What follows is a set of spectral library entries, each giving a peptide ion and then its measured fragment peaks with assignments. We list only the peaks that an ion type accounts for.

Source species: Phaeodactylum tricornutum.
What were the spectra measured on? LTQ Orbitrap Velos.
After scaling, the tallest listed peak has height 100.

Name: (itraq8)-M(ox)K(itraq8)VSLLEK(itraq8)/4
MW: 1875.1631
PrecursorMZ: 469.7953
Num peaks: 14
305.21 31 whole tag
442.78 100 b2(2+)
451.32 81 y1
452.25 15 b1
492.31 30 b3(2+)
526.82 82 b4-H2O(2+)
535.83 75 b4(2+)
562.35 26 y2-H2O
580.36 89 y2
583.36 18 b5-H2O(2+)
592.37 61 b5(2+)
648.91 13 b6(2+)
693.44 28 y3
893.56 14 y5
Confidence: firm, 99%